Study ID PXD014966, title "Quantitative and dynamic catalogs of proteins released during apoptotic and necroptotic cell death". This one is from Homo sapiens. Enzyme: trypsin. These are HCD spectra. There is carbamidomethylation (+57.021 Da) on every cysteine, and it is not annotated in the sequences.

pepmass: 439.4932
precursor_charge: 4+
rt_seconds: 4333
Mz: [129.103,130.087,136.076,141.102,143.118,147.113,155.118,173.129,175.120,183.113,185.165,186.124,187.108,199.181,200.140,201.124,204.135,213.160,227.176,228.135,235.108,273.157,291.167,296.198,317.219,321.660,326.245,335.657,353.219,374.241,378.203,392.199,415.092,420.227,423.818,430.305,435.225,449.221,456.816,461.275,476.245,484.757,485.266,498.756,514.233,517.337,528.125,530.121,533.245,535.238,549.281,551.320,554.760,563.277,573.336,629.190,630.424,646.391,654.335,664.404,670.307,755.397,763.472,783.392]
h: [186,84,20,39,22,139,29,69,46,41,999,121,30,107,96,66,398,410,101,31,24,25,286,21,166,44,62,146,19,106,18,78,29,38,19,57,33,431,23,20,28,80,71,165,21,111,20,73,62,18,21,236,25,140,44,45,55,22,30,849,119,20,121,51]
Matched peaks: 147.113 is y1 | 204.135 is y2 | 317.219 is y3 | 430.305 is y4 | 517.337 is y5 | 630.424 is y6 | 533.245 is b4 | 670.307 is b5 | 335.657 is b5^2+ | 783.392 is b6 | 392.199 is b6^2+ | 449.221 is b7^2+ | 498.756 is b8^2+ | 563.277 is b9^2+ | 129.103 is y1-H2O | 130.087 is y1-NH3 | 186.124 is y2-H2O | 187.108 is y2-NH3 | 554.760 is b9-NH3^2+ | 654.335 is b11-H2O^2+ | 755.397 is a6
Possible sequences:
1. RDFNHINVELSLLGK | 0.99
PTMs: none; Elemental formula: C78H127N23O23; Calculated monoisotopic mass: 1753.9475 Da; Precursor mass error: -2.2 ppm; Backbone bonds with an ion: 11 of 14; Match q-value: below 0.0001; Protein match: Large ribosomal subunit protein uL6 (RPL9, P32969); Residues: 36-50; Protein's organism: Homo sapiens
Probable co-eluting peptide: LVLLFSGK [z=2] - 213.160 is b2 | 291.167 is y3 | 326.245 is b3 | 551.320 is y5 | 664.404 is y6 | 763.472 is y7